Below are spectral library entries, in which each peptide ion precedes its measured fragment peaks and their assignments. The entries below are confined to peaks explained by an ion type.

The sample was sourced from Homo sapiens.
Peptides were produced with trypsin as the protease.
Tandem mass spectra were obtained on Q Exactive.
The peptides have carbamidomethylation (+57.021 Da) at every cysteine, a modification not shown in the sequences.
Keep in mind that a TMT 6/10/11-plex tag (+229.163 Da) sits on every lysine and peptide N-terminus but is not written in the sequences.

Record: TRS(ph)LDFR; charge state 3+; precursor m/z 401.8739
112.087 : 117 "imm R-NH3"
120.081 : 338 "imm F"
157.108 : 25 "y1-H2O"
158.092 : 134 "y1-NH3"
175.119 : 290 "y1"
230.169 : 116 "tag ion"
235.108 : 59 "int(DF-CO)"
244.163 : 140 "b2(2+)"
263.102 : 22 "int(DF)"
278.673 : 147 "b3-H3PO4(2+)"
303.223 : 78 "a1"
305.160 : 149 "y2-NH3"
322.187 : 999 "y2"
331.217 : 138 "b1"
335.215 : 27 "b4-H3PO4(2+)"
392.729 : 100 "b5-H3PO4(2+)"
420.187 : 23 "y3-NH3"
437.214 : 137 "y3"
470.292 : 74 "b2-NH3"
550.298 : 29 "y4"
619.319 : 52 "y5-H3PO4"
626.326 : 30 "a3"
ID confidence: almost certain, 99%

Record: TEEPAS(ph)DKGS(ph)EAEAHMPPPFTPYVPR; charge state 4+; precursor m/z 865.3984
110.071 : 999 "imm H"
120.081 : 86 "imm F"
167.118 : 69 "int(PP-CO)"
175.119 : 65 "y1"
195.112 : 82 "int(PP)"
217.133 : 110 "int(PF-CO)"
230.170 : 324 "tag ion"
245.128 : 120 "int(PF)"
255.144 : 130 "y2-NH3"
261.123 : 60 "int(PY)"
272.171 : 77 "y2"
331.217 : 77 "b1"
342.180 : 48 "int(PPF)"
346.176 : 84 "int(PFT)"
360.191 : 48 "int(PYV)"
432.265 : 56 "a2"
443.228 : 51 "int(PPFT)"
460.259 : 162 "b2"
534.302 : 51 "y4"
537.291 : 371 "y9(2+)"
561.307 : 85 "a3"
585.818 : 66 "y10(2+)"
589.301 : 383 "b3"
631.355 : 327 "y5"
732.402 : 162 "y6"
757.393 : 46 "b5"
879.471 : 138 "y7"
926.424 : 49 "b13-H3PO4(2+)"
941.439 : 131 "b7-H3PO4"
961.937 : 72 "b14-H3PO4(2+)"
976.522 : 540 "y8"
1073.575 : 306 "y9"
1170.627 : 533 "y10"
ID confidence: almost certain, 99%

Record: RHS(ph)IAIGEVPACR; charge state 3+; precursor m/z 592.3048
110.071 : 320 "imm H"
112.087 : 82 "imm R-NH3"
133.043 : 99 "imm C(cam)"
141.102 : 79 "int(PA-CO)"
158.092 : 98 "y1-NH3"
169.097 : 65 "int(PA)"
175.119 : 394 "y1"
187.071 : 75 "int(GE)"
230.170 : 144 "tag ion"
252.123 : 87 "y4(2+)"
253.655 : 72 "b2-NH3(2+)"
262.168 : 93 "b2(2+)"
296.679 : 999 "b3-H3PO4(2+)"
300.155 : 71 "int(IGE)"
318.123 : 261 "y2-NH3"
329.127 : 166 "int(PAC)"
353.220 : 391 "b4-H3PO4(2+)"
386.271 : 265 "b1"
388.739 : 293 "b5-H3PO4(2+)"
389.159 : 82 "y3-NH3"
406.185 : 106 "y3"
445.281 : 86 "b6-H3PO4(2+)"
473.792 : 105 "b7-H3PO4(2+)"
486.212 : 484 "y4-NH3"
503.239 : 724 "y4"
506.303 : 68 "b2-NH3"
538.313 : 269 "b8-H3PO4(2+)"
559.645 : 65 "parent-H3PO4(3+)"
587.847 : 85 "b9-H3PO4(2+)"
602.307 : 345 "y5"
731.349 : 79 "y6"
776.471 : 100 "b5-H3PO4"
788.370 : 696 "y7"
901.455 : 245 "y8"
972.491 : 248 "y9"
1075.615 : 95 "b8-H3PO4"
1085.576 : 66 "y10"
1154.594 : 91 "y11-H3PO4"
ID confidence: almost certain, 99%